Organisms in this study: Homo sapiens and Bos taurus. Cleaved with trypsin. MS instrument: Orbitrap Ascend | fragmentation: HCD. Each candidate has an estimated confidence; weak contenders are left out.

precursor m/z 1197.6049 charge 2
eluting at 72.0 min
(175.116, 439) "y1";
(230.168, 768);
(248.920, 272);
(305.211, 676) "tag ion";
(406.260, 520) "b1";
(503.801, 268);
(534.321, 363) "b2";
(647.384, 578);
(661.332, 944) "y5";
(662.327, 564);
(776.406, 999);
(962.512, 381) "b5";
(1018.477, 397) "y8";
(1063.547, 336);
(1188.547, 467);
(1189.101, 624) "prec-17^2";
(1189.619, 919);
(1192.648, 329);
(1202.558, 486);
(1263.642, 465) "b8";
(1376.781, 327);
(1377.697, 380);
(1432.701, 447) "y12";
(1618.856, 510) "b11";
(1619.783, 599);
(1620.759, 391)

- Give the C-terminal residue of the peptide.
  Arginine (R)

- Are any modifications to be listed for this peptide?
  Yes: a TMTpro tag on the N-terminus.

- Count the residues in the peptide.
  17 residues in total.

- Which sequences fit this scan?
  [+304.2071]-TQLEWTEAILEDEQTQR
Reliability: high, 99%

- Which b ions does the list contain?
  b1, b2, b5, b8 and b11.

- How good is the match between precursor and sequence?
  Taking 1197.6090 as the calculated m/z, the error equals -3.5 ppm.

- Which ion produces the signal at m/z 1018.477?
  Assignment for m/z 1018.477: y8, i.e. the last 8 residues (LEDEQTQR), charge 1+.

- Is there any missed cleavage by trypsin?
  No missed cleavages.